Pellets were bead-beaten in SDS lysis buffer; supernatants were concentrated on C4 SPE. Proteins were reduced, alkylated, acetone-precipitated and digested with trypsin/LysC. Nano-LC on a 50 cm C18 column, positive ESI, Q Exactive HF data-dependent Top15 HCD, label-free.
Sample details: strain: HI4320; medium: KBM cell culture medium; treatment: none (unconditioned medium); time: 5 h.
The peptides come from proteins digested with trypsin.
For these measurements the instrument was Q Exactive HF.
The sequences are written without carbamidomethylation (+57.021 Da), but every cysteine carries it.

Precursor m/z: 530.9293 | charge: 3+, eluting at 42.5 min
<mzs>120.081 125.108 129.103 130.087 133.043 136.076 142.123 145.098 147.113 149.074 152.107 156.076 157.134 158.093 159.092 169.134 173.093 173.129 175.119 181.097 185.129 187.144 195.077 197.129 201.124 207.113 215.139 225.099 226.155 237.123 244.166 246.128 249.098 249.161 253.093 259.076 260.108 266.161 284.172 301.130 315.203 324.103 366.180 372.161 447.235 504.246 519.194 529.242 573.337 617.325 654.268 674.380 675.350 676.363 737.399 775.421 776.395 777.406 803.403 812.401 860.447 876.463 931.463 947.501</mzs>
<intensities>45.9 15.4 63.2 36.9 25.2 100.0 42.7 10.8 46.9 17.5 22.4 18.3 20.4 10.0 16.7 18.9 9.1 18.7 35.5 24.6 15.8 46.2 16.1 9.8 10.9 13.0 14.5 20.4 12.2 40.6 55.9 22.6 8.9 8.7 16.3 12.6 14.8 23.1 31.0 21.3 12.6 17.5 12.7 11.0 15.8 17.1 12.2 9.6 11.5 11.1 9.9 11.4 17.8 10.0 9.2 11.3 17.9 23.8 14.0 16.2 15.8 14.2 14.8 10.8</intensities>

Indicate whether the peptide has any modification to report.
No modification to report.

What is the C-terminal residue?
Lysine, i.e. K.

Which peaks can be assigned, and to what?
147.113 -> y1, 284.172 -> y2, 447.235 -> y3, 675.350 -> y5, 812.401 -> y6, 215.139 -> b2, 129.103 -> y1-18, 130.087 -> y1-17, 266.161 -> y2-18, 197.129 -> b2-18, 187.144 -> a2, 366.180 -> internal HDI, 529.242 -> internal HDIY, 133.043 -> C(cam) immonium, 136.076 -> Y immonium

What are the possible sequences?
LTYCLQHDIYHK (confidence 99%)

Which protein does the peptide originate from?
Methyltransferase type 12 domain-containing protein (PMI0986, B4EVL0, Proteus mirabilis), residues 96 to 107.

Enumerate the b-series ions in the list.
b2.

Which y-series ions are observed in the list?
y1, y2, y3, y5 and y6.